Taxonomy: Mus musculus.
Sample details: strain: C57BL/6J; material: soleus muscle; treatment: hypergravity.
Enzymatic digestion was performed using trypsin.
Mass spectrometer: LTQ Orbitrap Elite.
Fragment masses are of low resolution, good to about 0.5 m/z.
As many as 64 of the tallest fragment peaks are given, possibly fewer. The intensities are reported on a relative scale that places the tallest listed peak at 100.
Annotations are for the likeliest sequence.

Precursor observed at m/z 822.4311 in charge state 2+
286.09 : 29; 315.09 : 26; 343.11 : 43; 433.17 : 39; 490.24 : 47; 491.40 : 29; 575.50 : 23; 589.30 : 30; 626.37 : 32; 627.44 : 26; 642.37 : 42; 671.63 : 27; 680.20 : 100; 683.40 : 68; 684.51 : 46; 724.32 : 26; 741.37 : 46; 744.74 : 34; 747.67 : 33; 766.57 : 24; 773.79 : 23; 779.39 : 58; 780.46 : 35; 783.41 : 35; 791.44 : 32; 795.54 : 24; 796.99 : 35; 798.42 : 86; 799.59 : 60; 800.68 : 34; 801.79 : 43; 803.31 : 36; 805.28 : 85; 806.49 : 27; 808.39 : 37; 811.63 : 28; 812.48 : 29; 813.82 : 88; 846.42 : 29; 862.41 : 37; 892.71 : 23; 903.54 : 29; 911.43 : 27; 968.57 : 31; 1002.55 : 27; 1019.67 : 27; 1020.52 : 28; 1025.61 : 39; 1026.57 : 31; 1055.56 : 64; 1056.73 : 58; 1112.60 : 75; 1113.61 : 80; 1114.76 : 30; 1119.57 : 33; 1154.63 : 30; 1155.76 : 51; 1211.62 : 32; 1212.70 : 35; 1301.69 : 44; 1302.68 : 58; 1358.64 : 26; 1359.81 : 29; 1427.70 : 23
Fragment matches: 626.37 = y5, 683.40 = y6 +G, 798.42 = y7 +D, 911.43 = y8 +I, 1025.61 = y9 +N, 1112.60 = y10 +S, 1211.62 = y11 +V, 1358.64 = y12 +F, 286.09 = b2 +VW, 433.17 = b3 +F, 846.42 = b7, 1119.57 = b10 +DGT, 813.82 = precursor-18^2+, 1026.57 = y9 13C
Matches:
* VWFVSNIDGTH[Carbamidomethyl]IAK: 0.65
* VWFVSNIDGTHIAK[Carbamidomethyl]: 0.05
* anything else: 0.30
Measured neutral mass: 1642.848 Da